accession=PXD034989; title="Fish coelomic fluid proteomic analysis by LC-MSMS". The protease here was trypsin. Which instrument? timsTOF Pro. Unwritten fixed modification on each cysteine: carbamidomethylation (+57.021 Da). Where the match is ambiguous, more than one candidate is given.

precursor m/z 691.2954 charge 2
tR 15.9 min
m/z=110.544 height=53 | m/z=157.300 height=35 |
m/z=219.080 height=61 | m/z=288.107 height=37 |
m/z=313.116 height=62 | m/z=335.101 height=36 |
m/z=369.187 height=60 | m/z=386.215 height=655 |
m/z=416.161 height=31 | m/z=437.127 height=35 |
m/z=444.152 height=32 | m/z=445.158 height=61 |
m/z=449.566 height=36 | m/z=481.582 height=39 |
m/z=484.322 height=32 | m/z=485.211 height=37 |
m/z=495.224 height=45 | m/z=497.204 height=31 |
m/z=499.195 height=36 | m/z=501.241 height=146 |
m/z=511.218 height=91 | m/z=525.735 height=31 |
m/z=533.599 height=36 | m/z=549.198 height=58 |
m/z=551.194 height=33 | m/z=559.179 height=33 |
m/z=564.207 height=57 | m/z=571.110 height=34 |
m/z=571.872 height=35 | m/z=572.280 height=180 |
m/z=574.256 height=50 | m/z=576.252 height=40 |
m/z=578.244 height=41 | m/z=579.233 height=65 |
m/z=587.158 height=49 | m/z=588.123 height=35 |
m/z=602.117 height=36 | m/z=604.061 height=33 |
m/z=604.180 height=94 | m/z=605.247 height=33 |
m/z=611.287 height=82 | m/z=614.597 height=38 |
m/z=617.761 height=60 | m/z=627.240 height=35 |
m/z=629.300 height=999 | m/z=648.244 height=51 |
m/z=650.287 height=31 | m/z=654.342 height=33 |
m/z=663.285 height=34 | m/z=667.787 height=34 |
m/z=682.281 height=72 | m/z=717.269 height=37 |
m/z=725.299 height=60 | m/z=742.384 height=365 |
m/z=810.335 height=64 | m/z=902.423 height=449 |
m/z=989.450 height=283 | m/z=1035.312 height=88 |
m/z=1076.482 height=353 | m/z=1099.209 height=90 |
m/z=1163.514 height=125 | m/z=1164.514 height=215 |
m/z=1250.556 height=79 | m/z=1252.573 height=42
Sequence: MSSSSCIGADPNR (99%)
Modifications: only the fixed ones
Theoretical neutral mass: 1380.5762 Da
Error: +0.0 ppm
Backbone bonds with an ion: 10 of 12
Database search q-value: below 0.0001
Precursor neutral mass: 1380.576 Da
Labelled peaks: 629.30 y6; 386.22 y3; 902.42 y8; 742.38 y7; 1076.48 y10; 989.45 y9; 572.28 y5; 501.24 y4; 1163.51 y11; 611.29 y6-H2O; 1250.56 y12; 219.08 b2; 369.19 y3-NH3; 495.22 y9²⁺; 335.10 int(SSC)